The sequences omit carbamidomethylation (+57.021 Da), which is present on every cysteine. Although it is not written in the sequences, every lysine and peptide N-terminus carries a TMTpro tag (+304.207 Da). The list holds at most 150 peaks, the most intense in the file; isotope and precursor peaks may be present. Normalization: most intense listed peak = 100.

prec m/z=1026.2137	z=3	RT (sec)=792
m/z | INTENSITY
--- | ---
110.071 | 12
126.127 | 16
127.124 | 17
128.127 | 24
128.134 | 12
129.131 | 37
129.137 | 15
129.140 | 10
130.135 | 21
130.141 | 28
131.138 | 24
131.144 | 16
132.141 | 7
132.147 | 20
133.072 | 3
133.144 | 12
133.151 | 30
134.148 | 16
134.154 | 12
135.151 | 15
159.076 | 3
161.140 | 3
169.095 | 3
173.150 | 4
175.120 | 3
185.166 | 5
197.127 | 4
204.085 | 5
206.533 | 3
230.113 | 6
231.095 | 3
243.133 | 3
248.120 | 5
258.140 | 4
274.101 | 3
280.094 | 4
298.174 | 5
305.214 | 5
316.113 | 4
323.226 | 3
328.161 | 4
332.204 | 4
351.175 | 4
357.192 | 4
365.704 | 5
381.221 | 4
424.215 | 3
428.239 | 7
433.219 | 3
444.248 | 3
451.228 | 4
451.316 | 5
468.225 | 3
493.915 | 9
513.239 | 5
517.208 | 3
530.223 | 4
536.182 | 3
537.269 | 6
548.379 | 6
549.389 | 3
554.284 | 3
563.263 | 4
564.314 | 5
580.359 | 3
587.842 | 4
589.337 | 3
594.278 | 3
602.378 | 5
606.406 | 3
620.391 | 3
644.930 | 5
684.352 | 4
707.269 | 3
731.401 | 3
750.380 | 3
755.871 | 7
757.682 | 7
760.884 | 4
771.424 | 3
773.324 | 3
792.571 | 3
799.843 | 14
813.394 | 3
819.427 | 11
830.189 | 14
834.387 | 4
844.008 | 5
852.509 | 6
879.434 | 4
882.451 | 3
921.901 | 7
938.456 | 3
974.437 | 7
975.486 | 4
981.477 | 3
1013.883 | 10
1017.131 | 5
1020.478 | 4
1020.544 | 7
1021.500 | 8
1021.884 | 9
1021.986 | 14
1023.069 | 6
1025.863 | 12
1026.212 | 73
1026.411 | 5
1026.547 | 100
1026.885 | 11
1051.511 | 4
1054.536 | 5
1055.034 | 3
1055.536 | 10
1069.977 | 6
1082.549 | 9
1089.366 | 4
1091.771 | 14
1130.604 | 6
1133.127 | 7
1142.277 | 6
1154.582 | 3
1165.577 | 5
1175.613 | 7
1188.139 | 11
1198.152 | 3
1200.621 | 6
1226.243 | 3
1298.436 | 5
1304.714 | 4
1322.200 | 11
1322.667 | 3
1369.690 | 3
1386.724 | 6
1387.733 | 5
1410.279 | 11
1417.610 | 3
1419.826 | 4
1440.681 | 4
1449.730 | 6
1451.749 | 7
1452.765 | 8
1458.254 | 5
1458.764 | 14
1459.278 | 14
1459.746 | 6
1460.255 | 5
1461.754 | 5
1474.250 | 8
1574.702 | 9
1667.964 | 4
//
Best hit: EYSEELVQQLALRDELEFEK (90%)
Modified residues: only the fixed ones
Chemical formula: C125[13C]14H220N28[15N]4O45
Monoisotopic mass: 3075.6261 Da
Intensity explained: 49%
Cleavages seen: 9 of 19
Observed mass: 3075.619 Da
Explained peaks: 126.127: reporter ion, 127.124: reporter ion, 128.127: reporter ion, 128.134: reporter ion, 129.131: reporter ion, 129.137: reporter ion, 129.140: reporter ion, 130.135: reporter ion, 130.141: reporter ion, 131.138: reporter ion, 131.144: reporter ion, 132.141: reporter ion, 132.147: reporter ion, 133.144: reporter ion, 133.151: reporter ion, 134.148: reporter ion, 134.154: reporter ion, 135.151: reporter ion, 305.214: tag ion, 451.316: y1, 580.359: y2, 684.352: b3, 813.394: b4, 1020.544: p-NH3^3, 1026.212: p^3, 1026.547: p^3+i, 1026.885: p^3+2i, 1054.536: b15^2, 1055.034: b15^2+i, 1055.536: b6, 1154.582: b7, 1175.613: b17^2, 1188.139: y17-H2O^2, 1322.200: y19^2

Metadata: Species sampled: Homo sapiens. Sample details: run type: fraction series; material: spinal cord tissue; extract: high-pH reversed-phase peptide fraction; fraction: 62. Protein cleavage by trypsin. Acquired on Orbitrap Astral with HCD.